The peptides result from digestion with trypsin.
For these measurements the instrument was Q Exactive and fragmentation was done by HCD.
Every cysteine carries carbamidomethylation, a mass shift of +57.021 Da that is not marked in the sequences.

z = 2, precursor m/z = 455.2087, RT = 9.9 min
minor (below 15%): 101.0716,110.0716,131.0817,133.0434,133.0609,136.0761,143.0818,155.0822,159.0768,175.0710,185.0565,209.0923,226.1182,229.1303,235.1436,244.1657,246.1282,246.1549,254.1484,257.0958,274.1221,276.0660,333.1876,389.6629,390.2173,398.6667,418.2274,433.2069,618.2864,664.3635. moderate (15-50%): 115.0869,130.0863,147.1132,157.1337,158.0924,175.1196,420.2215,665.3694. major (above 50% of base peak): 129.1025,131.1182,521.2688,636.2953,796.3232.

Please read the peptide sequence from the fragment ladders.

With a charge of 2+, the precursor at m/z 455.2087 amounts to 908.403 Da as a neutral molecule.

The y ladder begins at 19.018 (water plus a proton) and is read from the C-terminus:
y1 175.1196: +156.1018 = R
y2 246.1549: +71.0353 = A
y3 333.1876: +87.0327 = S
y4 420.2215: +87.0339 = S
y5 521.2688: +101.0473 = T
y6 636.2953: +115.0265 = D
y7 796.3232: +160.0279 = C(+57.02)
Mass difference, last y ion to MH+: 113.09 = L/I

The peptide assignment is LCDTSSAR, for which the calculated mass is 908.402 Da. These steps cannot tell L from I.

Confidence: 0.99
Peak annotations:
m/z 131.08: internal SA-CO
m/z 133.04: Imm-C(cam)
m/z 158.09: y1-NH3
m/z 159.08: internal SA
m/z 175.07: internal SS
m/z 175.12: y1
m/z 229.13: y2-NH3
m/z 246.13: a2
m/z 246.15: y2
m/z 274.12: b2
m/z 276.07: internal CD
m/z 333.19: y3
m/z 389.66: y7-H2O^2
m/z 398.67: y7^2
m/z 420.22: y4
m/z 521.27: y5
m/z 618.29: y6-H2O
m/z 636.30: y6
m/z 796.32: y7